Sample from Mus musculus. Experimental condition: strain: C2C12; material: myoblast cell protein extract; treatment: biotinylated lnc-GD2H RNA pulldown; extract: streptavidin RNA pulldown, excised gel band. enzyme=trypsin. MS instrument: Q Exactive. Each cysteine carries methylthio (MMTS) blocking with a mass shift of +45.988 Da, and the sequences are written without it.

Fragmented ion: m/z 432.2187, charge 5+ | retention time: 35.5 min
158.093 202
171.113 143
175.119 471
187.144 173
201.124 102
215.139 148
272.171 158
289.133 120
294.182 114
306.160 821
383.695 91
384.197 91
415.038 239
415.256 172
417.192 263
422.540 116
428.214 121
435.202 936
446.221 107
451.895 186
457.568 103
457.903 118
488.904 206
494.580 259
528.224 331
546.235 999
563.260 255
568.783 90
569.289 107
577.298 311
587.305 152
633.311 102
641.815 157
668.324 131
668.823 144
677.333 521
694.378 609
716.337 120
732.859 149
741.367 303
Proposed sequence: KTLEDEAKTHEAQIQEMR (99%)
Mass error: +1.8 ppm
Explained intensity: 73%
Bond coverage: 10 of 17
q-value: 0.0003
Source protein: Myosin-9 (Myh9, Q8VDD5)
Organism: Mus musculus
Neutral mass: 2156.057 Da
Residues whose order the peaks leave open: K1-D5, E6-A7, K8-H10
Peaks accounted for: 158.093 y1-NH3, 175.119 y1, 187.144 internal-TL-CO, 215.139 internal-TL, 289.133 y2-NH3, 306.160 y2, 417.192 y3-H2O, 428.214 b11+++, 435.202 y3, 451.895 b12+++, 457.568 y11+++, 457.903 y11+++ M+1, 494.580 b13+++, 546.235 y4-NH3, 563.260 y4, 568.783 b10-NH3++, 569.289 b5-H2O, 577.298 b10++, 587.305 b5, 633.311 b11-NH3++, 641.815 b11++, 668.823 b12-NH3++, 677.333 b12++, 732.859 b13-NH3++, 741.367 b13++